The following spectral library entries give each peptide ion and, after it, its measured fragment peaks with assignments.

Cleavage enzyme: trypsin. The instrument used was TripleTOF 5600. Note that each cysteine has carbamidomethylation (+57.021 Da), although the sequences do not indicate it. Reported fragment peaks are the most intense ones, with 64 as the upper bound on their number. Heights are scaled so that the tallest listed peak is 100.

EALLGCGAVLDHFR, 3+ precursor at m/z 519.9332
110.071 (9) "imm H"
119.049 (21)
120.080 (6) "imm F"
131.084 (11)
155.083 (12)
173.091 (18) "a2"
175.117 (14) "y1"
199.178 (9)
201.089 (23) "b2"
202.009 (7)
218.057 (10) "internal-GC"
225.097 (8) "internal-DH-28"
233.998 (12)
249.993 (64)
253.097 (9) "internal-DH"
255.107 (6)
257.139 (11) "internal-HF-28"
268.166 (11)
275.079 (14) "internal-GCG"
276.008 (17)
280.002 (15)
281.052 (16)
282.053 (24)
285.135 (13) "internal-HF"
289.100 (19) "internal-CGA"
292.001 (9)
296.161 (10) "b3-18"
314.168 (17) "b3"
318.121 (7)
322.187 (12) "y2"
336.028 (10)
338.061 (21)
346.120 (18) "internal-GCGA"
354.043 (18)
356.068 (9)
366.179 (11) "internal-LDH"
381.249 (14)
409.249 (17) "b4-18"
442.207 (7) "y3-17"
453.237 (6) "y12^3+"
457.749 (6) "y8^2+"
459.245 (69) "y3"
466.276 (6) "b5-18"
484.116 (18)
502.132 (10)
513.245 (9) "internal-LDHF"
513.928 (6) "p-18^3+"
574.262 (19) "y4"
574.288 (13)
622.800 (19) "y11^2+"
687.331 (18)
687.364 (50) "y5"
786.423 (44) "y6"
857.435 (9)
857.471 (11) "y7"
914.450 (10)
914.481 (20) "y8"
914.508 (22)
915.460 (13)
1074.524 (14) "y9"
1131.535 (100) "y10"
1131.541 (12)
1244.632 (25) "y11"
1357.703 (12) "y12"
ID confidence: 99%

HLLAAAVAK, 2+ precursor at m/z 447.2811
110.071 (100) "imm H"
129.101 (43) "y1-18"
130.090 (11) "y1-17"
138.066 (16)
147.066 (14)
178.133 (29)
185.128 (10) "internal-LA"
200.106 (9)
206.133 (12)
214.119 (10) "internal-AAA"
218.152 (24) "y2"
223.156 (98) "a2"
227.172 (10) "internal-LL"
251.151 (63) "b2"
256.163 (24) "internal-LAA"
285.191 (10)
313.188 (10) "internal-AAAV"
317.214 (17) "y3"
326.982 (12)
326.995 (10)
327.204 (18) "internal-LAAA"
342.015 (16)
343.017 (32)
346.219 (53) "b3-18"
364.235 (16) "b3"
381.244 (12)
388.256 (9) "y4"
426.269 (16)
431.095 (16)
435.272 (15) "b4"
438.222 (14)
440.284 (18)
464.258 (10)
506.321 (20) "b5"
530.329 (24) "y6"
563.338 (9)
577.341 (53) "b6"
577.378 (8)
605.390 (7)
643.395 (35)
643.412 (41) "y7"
643.436 (18)
648.419 (13) "a7"
671.344 (8)
676.401 (16) "b7"
710.467 (7)
737.353 (4)
747.445 (22) "b8"
756.492 (31) "y8"
756.518 (22)
768.419 (4)
910.496 (4)
ID confidence: 99%

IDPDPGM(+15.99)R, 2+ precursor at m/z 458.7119
112.085 (4) "imm R-17"
129.103 (3)
147.112 (3)
155.079 (4)
158.092 (5) "y1-17"
175.120 (8) "y1"
183.112 (8)
185.055 (7)
185.090 (12)
201.122 (10) "a2"
213.088 (16)
228.133 (3)
229.119 (17) "b2"
238.117 (5)
241.128 (3)
255.141 (4)
258.141 (4)
258.160 (2) "y2-64"
276.156 (4)
298.152 (4)
312.657 (2) "y6-64^2+"
313.155 (2)
315.177 (9) "y3-64"
328.111 (3) "internal-DPD"
344.656 (41) "y6^2+"
352.203 (2)
373.214 (8)
373.235 (2)
374.227 (4)
379.177 (4) "y3"
384.194 (2)
385.194 (3)
385.211 (6)
395.192 (3)
395.206 (4)
395.226 (3)
402.174 (6) "y7^2+"
412.209 (12)
412.231 (100) "y4-64"
413.229 (7) "y4-64 13C"
462.250 (3)
476.229 (80) "y4"
489.250 (3)
527.256 (4) "y5-64"
537.237 (3)
572.327 (2)
572.815 (3)
591.256 (5) "y5"
624.298 (7)
624.327 (4)
688.305 (30) "y6"
688.324 (12)
688.356 (2)
689.344 (3)
741.392 (3)
760.392 (3)
803.324 (5) "y7"
803.362 (3)
916.424 (9) "p"
1029.573 (6)
1143.600 (9)
1258.619 (2)
1268.635 (6)
1372.643 (7)
ID confidence: 99%

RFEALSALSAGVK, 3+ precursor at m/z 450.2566
112.089 (7) "imm R-17"
120.081 (11) "imm F"
129.102 (16) "y1-18"
130.085 (13) "y1-17"
131.080 (13)
147.113 (16) "y1"
155.075 (7)
157.107 (9)
159.073 (8)
201.122 (6) "internal-LS"
216.099 (19) "internal-SAG"
246.184 (6) "y2"
259.155 (49)
272.161 (7) "internal-ALS"
287.142 (10) "b2-17"
287.166 (11)
303.204 (12) "y3"
304.170 (10) "b2"
315.165 (11) "internal-SAGV"
352.691 (6) "b6^2+"
363.105 (7)
365.210 (10)
374.246 (24) "y4"
388.202 (19) "b7^2+"
405.226 (30) "a3"
416.201 (11) "b3-17"
432.213 (7)
433.219 (100) "b3"
444.247 (9) "p-18^3+"
459.239 (10)
461.263 (17)
461.277 (53) "y5"
476.256 (31) "a4"
476.276 (27)
486.247 (7) "b4-18"
487.229 (9) "b4-17"
489.234 (8)
504.253 (96) "b4"
504.271 (34)
572.339 (8)
574.352 (48) "y6"
589.328 (15)
589.352 (28) "a5"
617.339 (35) "b5"
617.360 (15)
645.396 (28) "y7"
657.356 (6)
676.394 (7)
686.353 (8)
686.358 (9) "b6-18"
686.369 (9)
686.388 (6)
687.364 (11) "b6-17"
704.375 (27) "b6"
713.359 (7)
729.395 (9)
732.402 (11)
732.436 (35) "y8"
732.456 (7)
747.428 (17) "a7"
757.392 (10)
757.399 (6) "b7-18"
775.396 (17) "b7"
775.429 (20)
ID confidence: 99%

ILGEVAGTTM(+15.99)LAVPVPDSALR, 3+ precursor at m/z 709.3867
169.132 (3) "internal-VP-28"
175.118 (1) "y1"
197.127 (3) "internal-VP"
199.180 (3) "a2"
227.175 (3) "b2"
300.120 (1) "internal-PDS"
300.159 (1) "internal-LGE"
399.218 (2) "internal-LGEV"
413.244 (1) "b4"
446.270 (8) "y4"
470.264 (1)
512.304 (2) "b5"
561.307 (1) "y5"
583.343 (2) "b6"
587.794 (1)
591.277 (2)
640.366 (1) "b7"
641.322 (2) "y6-17"
644.313 (1)
658.343 (3)
658.352 (17) "y6"
659.366 (2) "y6 13C"
662.313 (2)
723.406 (1) "b8-18"
741.415 (1) "b8"
757.429 (1) "y7"
758.424 (1)
761.375 (1)
805.396 (1)
824.454 (2) "b9-18"
837.450 (1) "y8-17"
842.454 (1) "b9"
854.468 (10)
854.472 (100) "y8"
856.471 (2)
953.475 (2)
953.513 (3)
953.537 (2)
953.544 (6) "y9"
953.577 (2)
971.454 (2)
971.476 (5)
971.491 (2) "b10-18"
971.515 (2)
989.488 (3)
989.493 (10) "b10"
989.543 (1)
1024.571 (3) "y10"
1042.534 (1)
1102.552 (2)
1102.579 (5)
1102.582 (4) "b11"
1155.597 (1) "b12-18"
1173.581 (5)
1173.613 (14) "b12"
1173.626 (9)
1174.655 (1)
1244.698 (1) "a13"
1254.670 (1) "b13-18"
1272.639 (1)
1272.675 (5)
1272.679 (10) "b13"
1272.712 (2)
1272.729 (2)
ID confidence: 99%

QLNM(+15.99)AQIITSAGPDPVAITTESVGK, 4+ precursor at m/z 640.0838
169.126 (21)
197.125 (17)
213.086 (23) "internal-PD"
217.118 (18)
268.163 (20) "internal-PVA"
269.149 (14)
270.109 (50) "internal-GPD"
298.183 (13)
318.115 (14)
326.171 (17)
337.194 (14)
338.177 (19) "b3-18"
352.171 (17) "y7-18^2+"
355.225 (13)
356.207 (15) "b3"
390.233 (13) "y4"
397.168 (14)
479.271 (15)
486.210 (21) "b4-17"
487.328 (13)
493.249 (31)
519.281 (18) "y5"
541.268 (13)
551.302 (23) "y11^2+"
558.251 (17)
574.270 (20) "b5"
600.410 (13)
620.317 (67) "y6"
637.304 (17)
638.325 (17) "b6-64"
657.375 (13) "y13^2+"
684.328 (50) "b6-18"
685.302 (23) "b6-17"
702.321 (43) "b6"
703.349 (17) "y7-18"
721.377 (100) "y7"
721.397 (27)
726.335 (14)
765.357 (60)
765.394 (14)
797.406 (30) "b7-18"
798.378 (27) "b7-17"
815.378 (17)
815.417 (87) "b7"
834.436 (51) "y8"
905.471 (24)
905.497 (67) "y9"
907.491 (14)
925.521 (13)
925.563 (27)
925.578 (64)
928.484 (37)
928.488 (33) "b8"
993.480 (28)
1029.544 (24) "b9"
1029.558 (15)
1040.594 (40)
1101.628 (64) "y11"
1171.577 (17)
1279.606 (51)
1370.717 (33) "y14"
1438.670 (13) "b14-18"
1528.784 (43) "y16"
1630.819 (43)
ID confidence: 99%